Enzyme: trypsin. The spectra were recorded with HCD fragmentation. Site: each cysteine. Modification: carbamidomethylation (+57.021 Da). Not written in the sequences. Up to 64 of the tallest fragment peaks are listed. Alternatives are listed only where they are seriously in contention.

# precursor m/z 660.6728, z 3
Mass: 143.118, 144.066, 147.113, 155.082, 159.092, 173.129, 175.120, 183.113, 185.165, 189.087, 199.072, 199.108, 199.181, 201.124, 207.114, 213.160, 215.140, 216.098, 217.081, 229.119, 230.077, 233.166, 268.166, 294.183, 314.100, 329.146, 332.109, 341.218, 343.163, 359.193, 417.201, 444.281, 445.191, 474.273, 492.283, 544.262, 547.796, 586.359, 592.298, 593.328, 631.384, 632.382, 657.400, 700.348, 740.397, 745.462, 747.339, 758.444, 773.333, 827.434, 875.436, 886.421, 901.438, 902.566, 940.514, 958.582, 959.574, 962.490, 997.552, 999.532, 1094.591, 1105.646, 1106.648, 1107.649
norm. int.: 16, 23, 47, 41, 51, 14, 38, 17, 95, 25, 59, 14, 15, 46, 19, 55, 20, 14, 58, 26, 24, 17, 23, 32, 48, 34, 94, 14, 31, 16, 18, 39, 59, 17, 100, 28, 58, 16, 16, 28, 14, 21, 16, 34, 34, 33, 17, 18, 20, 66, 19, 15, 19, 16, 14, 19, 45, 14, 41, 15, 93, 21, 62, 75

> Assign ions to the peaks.
y1: 147.113
int PG: 155.082
int LS-CO: 173.129
int LS-H2O: 183.113
int LV-CO: 185.165
a2: 189.087
b2-H2O: 199.072
int TP: 199.108
int LS: 201.124
int LV: 213.160
b2: 217.081
int DL: 229.119
int ND: 230.077
int LPG: 268.166
y2: 294.183
b3-H2O: 314.100
int VND: 329.146
b3: 332.109
int NDL: 343.163
a4: 417.201
b4: 445.191
y4-H2O: 474.273
y4: 492.283
b5: 544.262
y10++: 547.796
y5: 593.328
y6: 740.397
b7: 773.333
y7: 827.434
b8: 886.421
y8: 940.514
y9: 997.552
y10: 1094.591

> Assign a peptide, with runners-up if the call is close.
DTDLVNDLPGLSFTPTFK
Estimated confidence: firm, 99%

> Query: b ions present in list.
b2, b3, b4, b5, b7 and b8.

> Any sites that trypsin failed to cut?
There are none.

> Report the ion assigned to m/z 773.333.
The signal at m/z 773.333 corresponds to b7, namely the first 7 residues (DTDLVND), charge 1+.